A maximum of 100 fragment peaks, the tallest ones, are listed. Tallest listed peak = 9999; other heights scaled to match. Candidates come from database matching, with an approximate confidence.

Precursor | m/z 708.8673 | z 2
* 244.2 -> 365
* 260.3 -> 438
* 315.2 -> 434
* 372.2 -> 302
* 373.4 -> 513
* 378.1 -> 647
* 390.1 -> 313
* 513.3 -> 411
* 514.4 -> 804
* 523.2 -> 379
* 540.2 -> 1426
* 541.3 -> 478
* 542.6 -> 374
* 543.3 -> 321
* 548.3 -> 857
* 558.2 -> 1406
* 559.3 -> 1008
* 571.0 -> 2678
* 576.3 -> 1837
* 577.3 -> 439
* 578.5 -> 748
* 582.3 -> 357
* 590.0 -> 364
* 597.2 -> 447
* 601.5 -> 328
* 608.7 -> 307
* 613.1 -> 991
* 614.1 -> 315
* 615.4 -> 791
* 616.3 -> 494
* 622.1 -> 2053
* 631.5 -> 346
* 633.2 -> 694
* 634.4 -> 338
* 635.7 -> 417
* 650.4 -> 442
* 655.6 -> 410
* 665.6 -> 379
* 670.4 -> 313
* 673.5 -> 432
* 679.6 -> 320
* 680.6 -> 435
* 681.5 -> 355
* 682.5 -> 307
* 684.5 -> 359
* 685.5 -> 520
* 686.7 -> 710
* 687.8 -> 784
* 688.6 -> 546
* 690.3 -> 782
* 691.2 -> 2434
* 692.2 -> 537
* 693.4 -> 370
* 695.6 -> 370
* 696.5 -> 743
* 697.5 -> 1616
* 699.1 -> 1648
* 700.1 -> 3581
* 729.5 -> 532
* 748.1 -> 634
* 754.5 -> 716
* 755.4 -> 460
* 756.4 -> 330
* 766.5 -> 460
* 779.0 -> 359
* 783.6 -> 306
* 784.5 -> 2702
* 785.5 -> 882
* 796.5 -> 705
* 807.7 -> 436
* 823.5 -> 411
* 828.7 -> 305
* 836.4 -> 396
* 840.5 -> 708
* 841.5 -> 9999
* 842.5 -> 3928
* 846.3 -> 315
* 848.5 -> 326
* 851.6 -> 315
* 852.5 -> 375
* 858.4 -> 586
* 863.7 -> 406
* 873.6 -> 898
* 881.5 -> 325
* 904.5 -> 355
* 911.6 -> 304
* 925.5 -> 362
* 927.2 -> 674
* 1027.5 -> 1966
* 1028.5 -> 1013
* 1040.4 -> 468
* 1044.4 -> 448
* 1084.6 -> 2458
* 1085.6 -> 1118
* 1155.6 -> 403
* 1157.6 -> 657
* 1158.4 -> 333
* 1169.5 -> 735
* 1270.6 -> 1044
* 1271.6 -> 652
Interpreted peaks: 260.3 (y2 +LK), 373.4 (y3 +L), 784.5 (y6 +PQW), 841.5 (y7 +G), 1027.5 (y8 +W), 514.4 (y8²⁺), 1084.6 (y9 +G), 1155.6 (y10 +A), 622.1 (y11²⁺ +S), 390.1 (b5), 576.3 (b6 +W), 858.4 (b9 +GPQ), 1044.4 (b10 +W), 1157.6 (b11 +L), 1270.6 (b12 +L), 670.4 (y5-NH3), 613.1 (y11-H2O²⁺), 244.2 (b3-H2O), 315.2 (b4-H2O), 372.2 (b5-H2O), 558.2 (b6-H2O), 840.5 (b9-H2O), 700.1 (precursor-H2O²⁺), 577.3 (b6 M+1), 785.5 (y6 M+1), 842.5 (y7 M+1), 1028.5 (y8 M+1), 1085.6 (y9 M+1), 1158.4 (b11 M+1), 1271.6 (b12 M+1)
Best candidate: SSSAGWGPQWLLK (prob. 99%)
Mods: none | Molecular formula: C66H97N17O18 | Precursor error: +0.2 ppm | Bond coverage: 10 of 12 | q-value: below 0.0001 | Species: Magallana gigas | Order taken from the database: P8-Q9

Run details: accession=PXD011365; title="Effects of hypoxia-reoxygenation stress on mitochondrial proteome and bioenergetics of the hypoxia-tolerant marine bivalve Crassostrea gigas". Sample organism: Magallana gigas. The digest was prepared with trypsin. Low-resolution MS/MS; allow 0.5 m/z on fragment masses.